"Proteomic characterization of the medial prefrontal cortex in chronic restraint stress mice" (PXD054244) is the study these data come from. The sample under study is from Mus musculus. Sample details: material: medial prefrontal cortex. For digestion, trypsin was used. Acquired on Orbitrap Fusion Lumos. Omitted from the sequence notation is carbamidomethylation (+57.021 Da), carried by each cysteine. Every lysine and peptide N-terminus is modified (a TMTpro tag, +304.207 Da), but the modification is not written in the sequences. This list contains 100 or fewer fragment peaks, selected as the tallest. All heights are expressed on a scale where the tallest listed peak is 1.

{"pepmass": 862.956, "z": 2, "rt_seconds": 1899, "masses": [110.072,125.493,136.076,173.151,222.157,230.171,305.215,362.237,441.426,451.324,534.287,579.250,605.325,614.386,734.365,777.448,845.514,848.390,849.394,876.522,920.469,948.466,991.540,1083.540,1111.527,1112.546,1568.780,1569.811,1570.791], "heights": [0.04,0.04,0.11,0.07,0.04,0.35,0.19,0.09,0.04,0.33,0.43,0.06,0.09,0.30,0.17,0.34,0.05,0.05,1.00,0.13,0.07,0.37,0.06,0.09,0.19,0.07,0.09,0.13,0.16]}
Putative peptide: GGDAEDVYYK 0.99
Chemical formula: C65[13C]14H119N13[15N]4O25
Calculated monoisotopic mass: 1723.8914 Da
Intensity explained: 75%
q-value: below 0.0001
From protein: Adhesion G protein-coupled receptor L3 (Adgrl3, Q80TS3)
Residues the ladder does not order: G2-D3
Annotation: {"136.076": "immonium Y", "305.215": "whole tag", "362.237": "b1", "451.324": "y1", "534.287": "b3", "605.325": "b4", "614.386": "y2", "734.365": "b5", "777.448": "y3", "849.394": "b6", "876.522": "y4", "920.469": "a7", "948.466": "b7", "991.540": "y5", "1111.527": "b8"}